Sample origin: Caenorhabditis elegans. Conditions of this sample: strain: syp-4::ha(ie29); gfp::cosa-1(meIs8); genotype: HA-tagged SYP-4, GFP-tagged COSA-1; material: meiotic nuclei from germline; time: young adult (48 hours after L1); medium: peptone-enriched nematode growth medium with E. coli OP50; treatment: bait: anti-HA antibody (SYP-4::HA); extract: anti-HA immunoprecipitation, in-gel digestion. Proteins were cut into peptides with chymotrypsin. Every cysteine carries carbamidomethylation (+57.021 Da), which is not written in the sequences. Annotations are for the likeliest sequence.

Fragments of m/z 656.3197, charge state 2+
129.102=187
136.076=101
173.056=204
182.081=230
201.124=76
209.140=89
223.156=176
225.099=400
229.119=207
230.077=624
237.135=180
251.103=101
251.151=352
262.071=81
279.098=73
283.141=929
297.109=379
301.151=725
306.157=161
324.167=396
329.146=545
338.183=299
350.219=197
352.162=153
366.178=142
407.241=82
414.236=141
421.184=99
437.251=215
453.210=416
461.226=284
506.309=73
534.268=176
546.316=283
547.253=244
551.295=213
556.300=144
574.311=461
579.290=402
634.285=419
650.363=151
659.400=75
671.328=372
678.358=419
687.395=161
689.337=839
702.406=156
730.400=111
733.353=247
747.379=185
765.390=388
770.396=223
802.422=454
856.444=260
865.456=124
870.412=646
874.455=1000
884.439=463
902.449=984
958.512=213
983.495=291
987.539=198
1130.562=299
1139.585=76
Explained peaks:
| m/z | ion |
|---|---|
| 182.081 | y(1) +Y |
| 297.109 | y(2) +D |
| 547.253 | y(4) +HI |
| 634.285 | y(5) +S |
| 733.353 | y(6) +V |
| 870.412 | y(7) +H |
| 983.495 | y(8) +I |
| 1139.585 | y(10) +GV |
| 173.056 | b(2) +GD |
| 230.077 | b(3) +G |
| 329.146 | b(4) +V |
| 579.290 | b(6) +IH |
| 678.358 | b(7) +V |
| 765.390 | b(8) +S |
| 902.449 | b(9) +H |
| 1130.562 | b(11) +ID |
| 279.098 | y(2)-H2O |
| 747.379 | b(8)-H2O |
| 884.439 | b(9)-H2O |
| 301.151 | a(4) |
| 551.295 | a(6) |
| 650.363 | a(7) |
| 874.455 | a(9) |
| 306.157 | int HVS-H2O |
| 324.167 | int HVS |
| 338.183 | int SHI |
| 350.219 | int VIH |
| 366.178 | int HID |
| 407.241 | int GVIH |
| 437.251 | int IHVS |
| 453.210 | int SHID |
| 461.226 | int HVSH |
| 136.076 | Y immonium |
Interpretation: GDGVIHVSHIDY, 0.99
Modified residues: none | Elemental formula: C58H86N16O19 | Error: -0.5 ppm | Matched intensity: 61% | Source protein: Acetyl-CoA hydrolase (acer-1, Q18599) | Location: 195-206 | Precursor neutral mass: 1310.625 Da | Stretches of unproven order: G1-D2